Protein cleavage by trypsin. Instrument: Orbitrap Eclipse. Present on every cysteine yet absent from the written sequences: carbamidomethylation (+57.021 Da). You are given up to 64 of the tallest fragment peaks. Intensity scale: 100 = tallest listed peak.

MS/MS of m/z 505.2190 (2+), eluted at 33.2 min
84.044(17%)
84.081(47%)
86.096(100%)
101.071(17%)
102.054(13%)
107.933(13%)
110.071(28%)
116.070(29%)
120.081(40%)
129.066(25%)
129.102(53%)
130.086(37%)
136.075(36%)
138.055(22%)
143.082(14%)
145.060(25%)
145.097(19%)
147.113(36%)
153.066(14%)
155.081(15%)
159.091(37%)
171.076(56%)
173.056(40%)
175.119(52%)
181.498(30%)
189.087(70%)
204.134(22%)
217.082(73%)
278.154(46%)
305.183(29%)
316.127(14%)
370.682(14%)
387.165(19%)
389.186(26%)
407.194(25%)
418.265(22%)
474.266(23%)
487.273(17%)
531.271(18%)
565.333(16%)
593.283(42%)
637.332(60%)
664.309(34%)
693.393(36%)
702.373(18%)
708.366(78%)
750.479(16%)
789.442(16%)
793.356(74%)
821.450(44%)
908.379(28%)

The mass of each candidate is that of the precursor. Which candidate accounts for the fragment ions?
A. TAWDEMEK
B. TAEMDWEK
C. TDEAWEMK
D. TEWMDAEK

Candidate C: TDEAWEMK. Ion matches (b and y): 3 for A, 2 for B, 8 for C and 2 for D.

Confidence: secure, 99%
Interpreted peaks: 84.04 = immonium E-H2O | 84.08 = immonium K-NH3 | 102.05 = immonium E | 129.10 = y1-H2O | 130.09 = y1-NH3 | 147.11 = y1 | 159.09 = immonium W | 189.09 = a2 | 217.08 = b2 | 278.15 = y2 | 387.17 = internal EAW | 389.19 = y3-H2O | 407.19 = y3 | 593.28 = y4 | 664.31 = y5 | 793.36 = y6 | 908.38 = y7
Probable co-eluting peptide: DGGSGAFLTGK, charge 2, m/z 505.25; its peaks: 173.06 = b2 | 204.13 = y2 | 305.18 = y3 | 418.27 = y4 | 565.33 = y5 | 693.39 = y7